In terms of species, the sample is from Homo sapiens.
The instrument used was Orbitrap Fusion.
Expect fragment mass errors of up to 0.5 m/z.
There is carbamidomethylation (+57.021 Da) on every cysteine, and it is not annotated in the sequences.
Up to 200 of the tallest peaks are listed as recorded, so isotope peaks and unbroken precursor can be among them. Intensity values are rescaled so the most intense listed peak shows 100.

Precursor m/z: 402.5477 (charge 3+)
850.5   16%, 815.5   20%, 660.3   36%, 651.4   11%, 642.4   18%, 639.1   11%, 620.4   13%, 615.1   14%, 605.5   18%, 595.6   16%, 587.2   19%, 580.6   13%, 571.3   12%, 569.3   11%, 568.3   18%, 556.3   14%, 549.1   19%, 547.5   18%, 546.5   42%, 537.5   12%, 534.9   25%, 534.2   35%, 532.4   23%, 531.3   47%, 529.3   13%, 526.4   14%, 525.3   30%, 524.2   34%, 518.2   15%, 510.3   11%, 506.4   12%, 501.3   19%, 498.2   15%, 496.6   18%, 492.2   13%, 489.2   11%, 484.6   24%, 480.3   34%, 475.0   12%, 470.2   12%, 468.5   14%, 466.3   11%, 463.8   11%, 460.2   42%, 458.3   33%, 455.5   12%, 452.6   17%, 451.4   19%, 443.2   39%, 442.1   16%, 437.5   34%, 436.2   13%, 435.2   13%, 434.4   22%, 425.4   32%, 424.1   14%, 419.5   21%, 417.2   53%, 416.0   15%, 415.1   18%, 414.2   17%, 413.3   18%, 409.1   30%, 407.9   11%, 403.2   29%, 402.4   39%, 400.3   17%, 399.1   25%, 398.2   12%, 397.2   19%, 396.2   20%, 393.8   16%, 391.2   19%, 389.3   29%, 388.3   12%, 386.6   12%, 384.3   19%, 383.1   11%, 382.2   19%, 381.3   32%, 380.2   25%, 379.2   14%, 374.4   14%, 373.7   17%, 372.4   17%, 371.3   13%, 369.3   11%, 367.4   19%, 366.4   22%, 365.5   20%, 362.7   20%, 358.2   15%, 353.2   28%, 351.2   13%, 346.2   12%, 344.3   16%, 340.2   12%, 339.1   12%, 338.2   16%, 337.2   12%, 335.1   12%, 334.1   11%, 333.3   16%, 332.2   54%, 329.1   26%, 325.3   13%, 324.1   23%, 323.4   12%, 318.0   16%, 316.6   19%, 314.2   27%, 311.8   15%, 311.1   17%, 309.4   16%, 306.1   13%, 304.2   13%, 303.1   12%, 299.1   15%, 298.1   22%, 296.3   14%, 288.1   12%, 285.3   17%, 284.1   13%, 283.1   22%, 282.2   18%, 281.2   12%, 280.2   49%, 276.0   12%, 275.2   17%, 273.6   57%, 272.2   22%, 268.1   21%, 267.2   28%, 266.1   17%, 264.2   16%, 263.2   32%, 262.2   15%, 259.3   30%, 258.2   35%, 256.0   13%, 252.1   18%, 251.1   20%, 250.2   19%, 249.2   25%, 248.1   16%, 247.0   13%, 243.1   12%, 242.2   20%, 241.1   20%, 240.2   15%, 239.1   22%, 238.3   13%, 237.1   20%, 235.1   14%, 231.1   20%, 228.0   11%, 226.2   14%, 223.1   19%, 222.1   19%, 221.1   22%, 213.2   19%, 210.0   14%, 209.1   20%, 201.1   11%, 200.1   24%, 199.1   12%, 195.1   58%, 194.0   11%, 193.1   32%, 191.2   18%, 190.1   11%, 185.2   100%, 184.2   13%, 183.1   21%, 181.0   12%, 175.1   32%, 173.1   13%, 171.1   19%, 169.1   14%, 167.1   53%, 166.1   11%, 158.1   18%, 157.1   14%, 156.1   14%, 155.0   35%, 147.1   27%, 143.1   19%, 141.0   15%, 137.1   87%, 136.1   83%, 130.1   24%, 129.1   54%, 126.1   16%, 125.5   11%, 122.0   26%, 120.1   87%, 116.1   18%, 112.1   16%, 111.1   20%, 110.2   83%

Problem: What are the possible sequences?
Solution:
- IR(+10)HEEAQFR(+10) (0.99)

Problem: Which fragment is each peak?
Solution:
* 110.2 = imm. H
* 120.1 = imm. F
* 185.2 = y1
* 273.6 = b4(2+)
* 280.2 = b2
* 332.2 = y2
* 389.3 = a3
* 417.2 = b3
* 460.2 = y3
* 531.3 = y4
* 660.3 = y5